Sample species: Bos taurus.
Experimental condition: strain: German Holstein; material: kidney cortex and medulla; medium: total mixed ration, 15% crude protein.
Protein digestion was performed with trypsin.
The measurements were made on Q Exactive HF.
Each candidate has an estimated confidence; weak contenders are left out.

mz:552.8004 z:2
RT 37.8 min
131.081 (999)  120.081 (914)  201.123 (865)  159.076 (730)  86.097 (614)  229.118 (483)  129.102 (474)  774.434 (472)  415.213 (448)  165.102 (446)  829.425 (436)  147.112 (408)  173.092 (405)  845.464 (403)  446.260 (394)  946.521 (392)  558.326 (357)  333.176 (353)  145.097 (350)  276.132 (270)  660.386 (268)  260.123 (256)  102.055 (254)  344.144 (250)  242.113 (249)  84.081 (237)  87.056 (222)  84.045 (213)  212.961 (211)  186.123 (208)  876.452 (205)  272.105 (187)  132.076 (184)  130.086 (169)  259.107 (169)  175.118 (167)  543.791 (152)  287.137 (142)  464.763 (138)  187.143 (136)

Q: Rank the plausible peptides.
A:
  SATANTILGEK	99%

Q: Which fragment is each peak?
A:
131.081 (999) [a2]  120.081 (914) [?]  201.123 (865) [?]  159.076 (730) [b2]  86.097 (614) [immonium L/I]  229.118 (483) [?]  129.102 (474) [y1-H2O]  774.434 (472) [y7]  415.213 (448) [?]  165.102 (446) [?]  829.425 (436) [?]  147.112 (408) [y1]  173.092 (405) [internal-AT]  845.464 (403) [y8]  446.260 (394) [y4]  946.521 (392) [y9]  558.326 (357) [?]  333.176 (353) [y3]  145.097 (350) [internal-AT-CO]  276.132 (270) [?]  660.386 (268) [y6]  260.123 (256) [b3]  102.055 (254) [immonium E]  344.144 (250) [?]  242.113 (249) [b3-H2O]  84.081 (237) [immonium K-NH3]  87.056 (222) [immonium N]  84.045 (213) [immonium E-H2O]  212.961 (211) [?]  186.123 (208) [?]  876.452 (205) [?]  272.105 (187) [?]  132.076 (184) [?]  130.086 (169) [y1-NH3]  259.107 (169) [?]  175.118 (167) [?]  543.791 (152) [prec-H2O 2+]  287.137 (142) [internal-TAN]  464.763 (138) [?]  187.143 (136) [?]

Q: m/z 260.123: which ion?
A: The annotation at m/z 260.123 is b3, which stands for the first 3 residues (SAT), charge 1+.

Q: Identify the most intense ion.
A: m/z 131.081 is identified as a2, representing the first 2 residues (SA), charge 1+, minus CO.

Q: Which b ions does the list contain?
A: b2 and b3.